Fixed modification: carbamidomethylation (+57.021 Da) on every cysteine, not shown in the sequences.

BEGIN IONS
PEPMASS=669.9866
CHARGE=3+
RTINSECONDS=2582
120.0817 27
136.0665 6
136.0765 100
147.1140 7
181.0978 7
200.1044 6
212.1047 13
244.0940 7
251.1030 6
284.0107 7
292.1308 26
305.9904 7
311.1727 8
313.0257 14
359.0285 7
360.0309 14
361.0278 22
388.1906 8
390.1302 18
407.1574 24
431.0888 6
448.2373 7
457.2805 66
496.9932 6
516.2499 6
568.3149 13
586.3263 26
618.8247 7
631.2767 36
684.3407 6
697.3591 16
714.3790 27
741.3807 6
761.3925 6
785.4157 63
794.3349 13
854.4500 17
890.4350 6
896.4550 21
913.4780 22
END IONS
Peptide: [Gln->pyro-Glu]-QLYQDYSDVQAQEPNVK (confidence 0.99)
Molecular formula: C88H130N22O32 | Precursor mass error: +7.9 ppm | Organism: Homo sapiens | Precursor neutral mass: 2006.938 Da | Order taken from the database: Q1-Y3, S7-V9, P14-V16
Assigned peaks: Y immonium = 136.08, y1 = 147.11, QA internal = 200.10, PN internal = 212.10, QD internal = 244.09, YS internal = 251.10, YQ internal = 292.13, PNV internal = 311.17, b3 = 388.19, YQD internal = 407.16, y8-H2O^2 = 448.24, y4 = 457.28, b4 = 516.25, y5-H2O = 568.31, y5 = 586.33, b5 = 631.28, y6-NH3 = 697.36, y6 = 714.38, y7 = 785.42, b6 = 794.33, y8-NH3 = 896.46, y8 = 913.48

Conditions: Derived from Homo sapiens. For digestion, trypsin was used. Fragmentation was done with HCD.